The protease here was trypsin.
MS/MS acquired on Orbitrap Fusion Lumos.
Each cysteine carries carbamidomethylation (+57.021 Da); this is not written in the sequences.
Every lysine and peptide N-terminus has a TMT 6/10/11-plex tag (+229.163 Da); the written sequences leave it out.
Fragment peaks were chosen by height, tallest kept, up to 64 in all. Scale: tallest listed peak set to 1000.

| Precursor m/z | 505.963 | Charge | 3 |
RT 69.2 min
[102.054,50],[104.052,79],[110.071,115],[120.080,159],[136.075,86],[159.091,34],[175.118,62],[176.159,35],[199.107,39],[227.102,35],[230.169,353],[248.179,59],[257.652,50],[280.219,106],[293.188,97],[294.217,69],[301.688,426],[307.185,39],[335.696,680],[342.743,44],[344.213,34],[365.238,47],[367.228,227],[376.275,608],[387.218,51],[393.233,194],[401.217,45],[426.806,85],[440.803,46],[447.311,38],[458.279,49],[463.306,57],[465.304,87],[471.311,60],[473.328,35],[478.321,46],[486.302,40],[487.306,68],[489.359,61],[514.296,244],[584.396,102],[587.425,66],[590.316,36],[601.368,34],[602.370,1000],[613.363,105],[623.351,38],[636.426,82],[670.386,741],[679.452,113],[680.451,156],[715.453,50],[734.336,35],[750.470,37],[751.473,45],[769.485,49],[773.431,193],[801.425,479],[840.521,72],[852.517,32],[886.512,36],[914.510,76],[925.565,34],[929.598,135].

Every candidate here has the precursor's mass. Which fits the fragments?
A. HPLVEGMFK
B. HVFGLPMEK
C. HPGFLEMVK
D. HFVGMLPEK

Answer: D

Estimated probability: 99%
Peak annotations:
imm. E	102.054
imm. M	104.052
imm. H	110.071
imm. F	120.080
int PE-CO	199.107
int PE	227.102
intact tag	230.169
b2²⁺	257.652
y3²⁺	301.688
b3²⁺	307.185
b4²⁺	335.696
b1	367.228
y1	376.275
b5²⁺	401.217
a2	486.302
y2-H2O	487.306
b2	514.296
y3	602.370
b3	613.363
b4	670.386
y4	715.453
a5	773.431
b5	801.425
a6	886.512
b6	914.510